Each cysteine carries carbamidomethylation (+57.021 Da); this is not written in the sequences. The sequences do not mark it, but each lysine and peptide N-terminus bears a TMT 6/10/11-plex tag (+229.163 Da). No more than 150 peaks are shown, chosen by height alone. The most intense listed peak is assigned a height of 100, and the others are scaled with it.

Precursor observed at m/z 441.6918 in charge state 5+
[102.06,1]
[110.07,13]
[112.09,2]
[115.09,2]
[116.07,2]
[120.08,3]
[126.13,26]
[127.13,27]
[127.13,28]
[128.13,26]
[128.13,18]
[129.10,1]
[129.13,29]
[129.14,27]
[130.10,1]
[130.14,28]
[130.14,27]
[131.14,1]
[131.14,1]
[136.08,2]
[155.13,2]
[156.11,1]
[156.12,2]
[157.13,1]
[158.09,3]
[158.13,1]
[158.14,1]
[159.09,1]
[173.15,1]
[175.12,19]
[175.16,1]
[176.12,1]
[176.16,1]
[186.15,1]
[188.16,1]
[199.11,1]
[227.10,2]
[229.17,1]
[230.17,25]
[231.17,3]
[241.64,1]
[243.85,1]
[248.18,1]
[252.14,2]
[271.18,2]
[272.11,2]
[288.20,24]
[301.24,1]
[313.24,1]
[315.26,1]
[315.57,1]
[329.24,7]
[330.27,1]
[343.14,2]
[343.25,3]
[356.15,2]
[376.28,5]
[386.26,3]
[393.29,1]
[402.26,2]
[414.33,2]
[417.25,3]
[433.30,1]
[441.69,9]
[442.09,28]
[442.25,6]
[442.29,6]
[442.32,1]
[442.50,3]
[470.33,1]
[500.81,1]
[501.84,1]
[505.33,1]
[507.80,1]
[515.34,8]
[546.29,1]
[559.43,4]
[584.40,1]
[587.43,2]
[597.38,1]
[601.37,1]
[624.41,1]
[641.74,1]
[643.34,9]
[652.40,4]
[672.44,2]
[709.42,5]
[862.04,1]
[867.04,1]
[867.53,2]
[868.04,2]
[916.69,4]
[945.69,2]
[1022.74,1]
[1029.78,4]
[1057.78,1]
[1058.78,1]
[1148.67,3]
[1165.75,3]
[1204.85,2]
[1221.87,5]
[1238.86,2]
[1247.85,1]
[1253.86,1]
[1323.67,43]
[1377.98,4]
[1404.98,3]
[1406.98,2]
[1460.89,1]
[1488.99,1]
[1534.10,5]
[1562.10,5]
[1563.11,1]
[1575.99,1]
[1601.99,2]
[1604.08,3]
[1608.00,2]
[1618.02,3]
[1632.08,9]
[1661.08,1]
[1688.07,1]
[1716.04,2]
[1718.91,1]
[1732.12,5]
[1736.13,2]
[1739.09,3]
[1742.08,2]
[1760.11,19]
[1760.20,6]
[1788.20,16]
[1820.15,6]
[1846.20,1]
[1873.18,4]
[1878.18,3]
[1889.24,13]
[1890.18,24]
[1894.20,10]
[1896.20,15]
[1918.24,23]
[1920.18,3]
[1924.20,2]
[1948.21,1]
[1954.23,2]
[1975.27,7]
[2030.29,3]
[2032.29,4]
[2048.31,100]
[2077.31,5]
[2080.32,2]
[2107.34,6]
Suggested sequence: KKIFKPEELR, 0.99
Formula: C92[13C]16H182N20[15N]4O23
Calculated mass: 2203.4228 Da
Error: -0.1 ppm
Share of listed intensity explained: 44%
Backbone bonds with an ion: 9 of 9
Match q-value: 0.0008
Residues the ladder does not order: none
Annotation: imm. E = 102.06; imm. R-NH3 = 112.09; imm. F = 120.08; reporter ion = 126.13; reporter ion = 127.13; reporter ion = 127.13; reporter ion = 128.13; reporter ion = 128.13; reporter ion = 129.13; reporter ion = 129.14; reporter ion = 130.14; reporter ion = 130.14; reporter ion = 131.14; reporter ion = 131.14; y1-NH3 = 158.09; y1 = 175.12; y1 M+1 = 176.12; intact tag = 230.17; intact tag M+1 = 231.17; y2-NH3 = 271.18; y2 = 288.20; b2+++ = 315.57; y3 = 417.25; parent^5 = 441.69; y6++ = 500.81; y4 = 546.29; a1 = 559.43; b1 = 587.43; y5 = 643.34; a2 = 916.69; a3 = 1029.78; b3 = 1057.78; b4 = 1204.85; a5 = 1534.10; b5 = 1562.10; b5 M+1 = 1563.11; y9 = 1618.02; a7 = 1760.20; b7 = 1788.20

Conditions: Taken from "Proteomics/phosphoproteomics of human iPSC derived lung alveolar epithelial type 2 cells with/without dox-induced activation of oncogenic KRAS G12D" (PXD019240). The analysed material came from Homo sapiens. The sample: strain: iPSC line with NKX2-1 GFP and SFTPC tdTomato reporters; material: iPSC-derived alveolar epithelial type 2 cells; genotype: doxycycline-inducible KRAS G12D in AAVS1; extract: whole proteome; tmt mix: doxycycline vs vehicle. Proteins were proteolysed with trypsin. Instrument for these spectra: Q Exactive HF-X. Note that fragments of known charge are reported as if singly charged.